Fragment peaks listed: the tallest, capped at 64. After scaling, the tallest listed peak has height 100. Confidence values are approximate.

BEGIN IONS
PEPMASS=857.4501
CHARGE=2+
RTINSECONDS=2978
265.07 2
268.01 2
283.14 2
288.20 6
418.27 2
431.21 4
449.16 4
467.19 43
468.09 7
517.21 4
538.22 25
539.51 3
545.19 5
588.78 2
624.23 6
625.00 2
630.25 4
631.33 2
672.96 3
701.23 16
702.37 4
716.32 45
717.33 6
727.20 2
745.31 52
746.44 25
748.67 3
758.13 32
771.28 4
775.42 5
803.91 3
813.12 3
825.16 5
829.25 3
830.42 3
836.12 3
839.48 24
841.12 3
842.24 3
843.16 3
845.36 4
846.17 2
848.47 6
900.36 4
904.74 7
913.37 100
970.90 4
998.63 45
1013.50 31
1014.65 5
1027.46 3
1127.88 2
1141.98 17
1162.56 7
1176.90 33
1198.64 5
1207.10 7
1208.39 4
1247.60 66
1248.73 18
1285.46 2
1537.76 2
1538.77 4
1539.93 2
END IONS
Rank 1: (+229.16)-AATSGVPSIYAPSTY (0.99)
Modifications: a TMT 6/10/11-plex tag on the N-terminus; Molecular formula: C75[13C]4H121N16[15N]O25; Cleavages seen: 6 of 14; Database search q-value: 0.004; Source protein: Lipolysis-stimulated lipoprotein receptor (LSR, Q86X29); Location: 314-328; Observed mass: 1712.886 Da; Termini: one end was not made by the enzyme; Order taken from the database: A1-V6, P7-S8, P12-S13, T14-Y15
Peak annotations: 1247.60 b11+; 998.63 y9+; 716.32 b6+; 467.19 y4+; 1013.50 b9+; 538.22 y5+; 1248.73 b11+ isotope; 701.23 y6+; 468.09 y4+ isotope; 717.33 b6+ isotope; 848.47 precursor-H2O++; 1014.65 b9+ isotope; 702.37 y6+ isotope; 449.16 y4-H2O+; 900.36 b8+; 265.07 y2-H2O+; 283.14 y2+

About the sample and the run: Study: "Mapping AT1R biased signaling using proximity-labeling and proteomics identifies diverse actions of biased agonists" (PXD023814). Sample organism: Homo sapiens. Sample details: material: cells (streptavidin-enriched proximity-labeled proteins); genotype: doxycycline-inducible AT1R-APEX overexpression; extract: biotin-streptavidin enrichment; method: TMT multiplexed labeling, Orbitrap. enzyme=trypsin. Fragmentation | CID. Expect fragment mass errors of up to 0.5 m/z.